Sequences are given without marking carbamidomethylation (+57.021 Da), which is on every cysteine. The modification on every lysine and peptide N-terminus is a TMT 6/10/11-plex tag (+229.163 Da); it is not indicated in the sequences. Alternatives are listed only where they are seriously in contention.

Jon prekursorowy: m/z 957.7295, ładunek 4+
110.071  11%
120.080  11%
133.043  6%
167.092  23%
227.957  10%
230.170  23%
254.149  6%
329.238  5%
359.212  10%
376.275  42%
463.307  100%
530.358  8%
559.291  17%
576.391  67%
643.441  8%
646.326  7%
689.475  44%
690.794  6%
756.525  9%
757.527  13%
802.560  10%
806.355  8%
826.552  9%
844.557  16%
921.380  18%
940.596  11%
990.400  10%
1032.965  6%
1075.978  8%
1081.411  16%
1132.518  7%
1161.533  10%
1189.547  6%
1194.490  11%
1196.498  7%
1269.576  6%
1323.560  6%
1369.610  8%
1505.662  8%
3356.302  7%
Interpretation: EAESCDCLQGFQLTHSLDGGTGSGMGTLLISK
Reliability: 0.90
Chemical formula: C155[13C]8H265N41[15N]2O56S3
Error: +8.0 ppm
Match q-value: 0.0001
Protein match: GH12877p (betaTub56D-RA, E0R982)
Location: 132-163
Species: Drosophila melanogaster
Fragment matches:
110.071  11% Imm-H
120.080  11% Imm-F
133.043  6% Imm-C(cam)
167.092  23% n/a
227.957  10% n/a
230.170  23% tag ion
254.149  6% n/a
329.238  5% n/a
359.212  10% b1
376.275  42% y1
463.307  100% y2
530.358  8% n/a
559.291  17% b3
576.391  67% y3
643.441  8% n/a
646.326  7% b4
689.475  44% y4
690.794  6% n/a
756.525  9% n/a
757.527  13% n/a
802.560  10% y5
806.355  8% b5
826.552  9% n/a
844.557  16% n/a
921.380  18% b6
940.596  11% n/a
990.400  10% n/a
1032.965  6% n/a
1075.978  8% n/a
1081.411  16% b7
1132.518  7% n/a
1161.533  10% n/a
1189.547  6% n/a
1194.490  11% b8
1196.498  7% n/a
1269.576  6% n/a
1323.560  6% n/a
1369.610  8% n/a
1505.662  8% n/a
3356.302  7% n/a

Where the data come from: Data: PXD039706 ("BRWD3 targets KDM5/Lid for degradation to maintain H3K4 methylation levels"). Taxon: Drosophila melanogaster. Conditions of this sample: material: embryos; time: 18-24 h after egg laying; extract: anti-HA immunoprecipitation; mixed conditions: BRWD3-HA IP and Oregon-R control IP, 3 replicates each. Proteolysis was carried out with trypsin. MS2 spectra: HCD, acquired on Orbitrap Fusion.